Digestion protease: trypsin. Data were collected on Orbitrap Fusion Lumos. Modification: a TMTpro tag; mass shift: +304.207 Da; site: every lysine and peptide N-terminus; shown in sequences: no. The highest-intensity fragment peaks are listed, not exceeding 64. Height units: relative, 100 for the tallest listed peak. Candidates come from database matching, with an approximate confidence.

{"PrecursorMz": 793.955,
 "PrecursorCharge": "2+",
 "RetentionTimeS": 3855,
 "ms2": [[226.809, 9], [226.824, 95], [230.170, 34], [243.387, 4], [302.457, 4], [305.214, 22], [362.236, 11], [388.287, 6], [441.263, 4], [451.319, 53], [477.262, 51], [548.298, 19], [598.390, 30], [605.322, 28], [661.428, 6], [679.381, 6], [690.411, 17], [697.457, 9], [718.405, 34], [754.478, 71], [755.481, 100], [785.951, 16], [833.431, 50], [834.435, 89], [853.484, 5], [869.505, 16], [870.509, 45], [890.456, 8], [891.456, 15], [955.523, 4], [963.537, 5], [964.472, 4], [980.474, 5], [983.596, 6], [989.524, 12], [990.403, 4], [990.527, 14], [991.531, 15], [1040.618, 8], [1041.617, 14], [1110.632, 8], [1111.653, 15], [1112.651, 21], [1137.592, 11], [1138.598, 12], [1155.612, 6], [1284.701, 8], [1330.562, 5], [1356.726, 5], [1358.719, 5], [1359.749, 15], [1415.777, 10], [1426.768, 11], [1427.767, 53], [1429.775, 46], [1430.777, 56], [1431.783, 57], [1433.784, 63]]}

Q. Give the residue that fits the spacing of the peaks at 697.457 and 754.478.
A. Observed difference: 57.021. Matching residue: glycine (G). Residue mass: 57.021.

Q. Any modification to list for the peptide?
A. Yes, modified as follows: deamidation on N6.

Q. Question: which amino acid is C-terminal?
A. Lysine [K].

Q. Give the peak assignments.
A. 451.319 = y1 +K, 598.390 = y2 +F, 697.457 = y3 +V, 754.478 = y4 +G, 869.505 = y5 +N(deam), 362.236 = b1 +G, 477.262 = b2 +D, 548.298 = b3 +A, 605.322 = b4 +G, 718.405 = b5 +L, 833.431 = b6 +N(deam), 890.456 = b7 +G, 989.524 = b8 +V, 690.411 = a5, 305.214 = cleaved tag, 990.527 = b8 13C, 991.531 = b8 13C2

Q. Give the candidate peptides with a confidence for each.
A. GDAGLN(deam)GVFK
Match confidence: near certain, 99%

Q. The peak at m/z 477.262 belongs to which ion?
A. m/z 477.262 represents b2, namely the first 2 residues (GD), charge 1+.